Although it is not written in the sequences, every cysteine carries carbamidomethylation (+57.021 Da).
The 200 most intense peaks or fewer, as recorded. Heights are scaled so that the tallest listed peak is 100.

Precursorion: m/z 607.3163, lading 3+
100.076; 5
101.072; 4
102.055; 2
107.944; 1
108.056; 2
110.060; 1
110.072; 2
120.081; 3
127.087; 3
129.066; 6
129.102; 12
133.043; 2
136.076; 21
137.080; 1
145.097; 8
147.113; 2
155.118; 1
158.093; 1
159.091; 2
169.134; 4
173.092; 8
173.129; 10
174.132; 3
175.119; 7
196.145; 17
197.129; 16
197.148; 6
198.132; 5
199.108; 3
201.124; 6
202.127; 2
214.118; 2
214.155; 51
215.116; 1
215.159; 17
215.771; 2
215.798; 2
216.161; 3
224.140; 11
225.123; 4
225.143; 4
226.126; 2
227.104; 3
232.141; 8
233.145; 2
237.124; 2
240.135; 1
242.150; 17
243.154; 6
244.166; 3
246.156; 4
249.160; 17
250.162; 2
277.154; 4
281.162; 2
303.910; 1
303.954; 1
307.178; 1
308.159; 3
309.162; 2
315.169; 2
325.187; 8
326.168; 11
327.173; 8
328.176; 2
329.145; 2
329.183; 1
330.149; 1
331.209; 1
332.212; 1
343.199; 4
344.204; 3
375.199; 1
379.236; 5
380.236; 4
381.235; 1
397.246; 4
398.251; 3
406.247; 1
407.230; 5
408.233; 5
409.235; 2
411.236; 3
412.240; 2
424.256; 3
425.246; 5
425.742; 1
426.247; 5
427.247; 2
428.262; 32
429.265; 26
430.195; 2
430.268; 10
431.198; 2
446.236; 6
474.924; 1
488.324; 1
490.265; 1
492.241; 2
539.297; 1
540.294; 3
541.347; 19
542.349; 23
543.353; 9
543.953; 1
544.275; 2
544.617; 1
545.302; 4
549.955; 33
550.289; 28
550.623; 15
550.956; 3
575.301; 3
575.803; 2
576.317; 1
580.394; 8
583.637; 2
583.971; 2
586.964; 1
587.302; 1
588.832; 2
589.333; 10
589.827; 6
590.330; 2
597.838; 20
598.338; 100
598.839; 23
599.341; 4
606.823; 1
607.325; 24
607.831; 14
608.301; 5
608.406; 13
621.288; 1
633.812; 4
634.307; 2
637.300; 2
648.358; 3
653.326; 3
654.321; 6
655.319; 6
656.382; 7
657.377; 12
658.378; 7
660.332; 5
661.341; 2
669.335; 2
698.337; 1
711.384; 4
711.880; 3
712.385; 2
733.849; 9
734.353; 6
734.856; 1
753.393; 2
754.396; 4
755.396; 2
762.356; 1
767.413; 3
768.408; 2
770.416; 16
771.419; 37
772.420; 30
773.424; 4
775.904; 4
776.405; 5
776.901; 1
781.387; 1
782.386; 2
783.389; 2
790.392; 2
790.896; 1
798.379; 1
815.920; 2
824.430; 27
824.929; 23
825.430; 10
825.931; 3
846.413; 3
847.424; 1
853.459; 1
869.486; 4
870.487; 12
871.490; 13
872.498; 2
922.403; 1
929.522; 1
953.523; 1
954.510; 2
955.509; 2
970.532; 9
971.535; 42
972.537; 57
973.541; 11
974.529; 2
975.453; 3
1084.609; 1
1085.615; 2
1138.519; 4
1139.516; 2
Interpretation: ATPEERPKLEEFFAR 0.90
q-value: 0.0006
Protein's organism: Mus musculus
Residues whose order the peaks leave open: E5-P7, K8-L9
Assignments:
| m/z | ion |
|---|---|
| 175.119 | y1 |
| 246.156 | y2 |
| 540.294 | y4 |
| 669.335 | y5 |
| 798.379 | y6 |
| 711.384 | y11++ |
| 775.904 | y12++ |
| 824.430 | y13++ |
| 549.955 | y13+++ |
| 583.637 | y14+++ |
| 173.092 | b2 |
| 781.387 | b7 |
| 158.093 | y1-NH3 |
| 326.168 | y5-H2O++ |
| 815.920 | y13-NH3++ |
| 446.236 | b8-H2O++ |
| 145.097 | a2 |
| 242.150 | a3 |
| 753.393 | a7 |
| 102.055 | immonium E |
| 120.081 | immonium F |
| 243.154 | a3 iso1 |
| 550.289 | y13+++ iso1 |
| 550.623 | y13+++ iso2 |
| 550.956 | y13+++ iso3 |
| 583.971 | y14+++ iso1 |
| 711.880 | y11++ iso1 |
| 712.385 | y11++ iso2 |
| 776.405 | y12++ iso1 |
| 776.901 | y12++ iso2 |
| 824.929 | y13++ iso1 |
| 825.430 | y13++ iso2 |
| 825.931 | y13++ iso3 |

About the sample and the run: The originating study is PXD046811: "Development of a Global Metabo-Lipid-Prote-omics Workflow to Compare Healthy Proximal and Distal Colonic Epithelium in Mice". This sample is of Mus musculus origin. The sample: genotype: wild type; health: healthy. Proteins were proteolysed with trypsin. Which instrument and fragmentation? Q Exactive HF-X and HCD.